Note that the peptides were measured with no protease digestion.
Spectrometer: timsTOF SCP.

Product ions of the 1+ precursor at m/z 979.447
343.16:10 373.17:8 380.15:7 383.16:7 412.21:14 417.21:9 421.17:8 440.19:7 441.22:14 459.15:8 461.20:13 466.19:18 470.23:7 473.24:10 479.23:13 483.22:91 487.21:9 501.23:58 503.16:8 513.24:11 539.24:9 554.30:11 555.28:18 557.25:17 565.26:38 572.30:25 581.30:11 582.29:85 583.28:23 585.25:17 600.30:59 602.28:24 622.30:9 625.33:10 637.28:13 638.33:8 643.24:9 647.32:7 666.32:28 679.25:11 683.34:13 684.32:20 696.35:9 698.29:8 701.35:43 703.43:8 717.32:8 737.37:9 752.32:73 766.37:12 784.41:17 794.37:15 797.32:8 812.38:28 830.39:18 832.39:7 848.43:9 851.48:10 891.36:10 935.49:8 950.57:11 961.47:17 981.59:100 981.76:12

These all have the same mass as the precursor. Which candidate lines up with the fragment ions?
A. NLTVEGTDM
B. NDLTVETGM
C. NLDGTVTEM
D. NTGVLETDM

C = NLDGTVTEM. Tally of matched b and y ions: 2 for A, 3 for B, 9 for C and 1 for D.

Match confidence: 0.95
Explained peaks: 343.16 -> b(3)+ | 373.17 -> int. DGTV | 380.15 -> y(3)+ | 383.16 -> b(4)-NH3+ | 461.20 -> y(4)-H2O+ | 473.24 -> a(5)+ | 479.23 -> y(4)+ | 483.22 -> b(5)-H2O+ | 501.23 -> b(5)+ | 572.30 -> a(6)+ | 582.29 -> b(6)-H2O+ | 583.28 -> b(6)-NH3+ | 600.30 -> b(6)+ | 637.28 -> y(6)+ | 683.34 -> b(7)-H2O+ | 684.32 -> b(7)-NH3+ | 701.35 -> b(7)+ | 752.32 -> y(7)+ | 812.38 -> b(8)-H2O+ | 830.39 -> b(8)+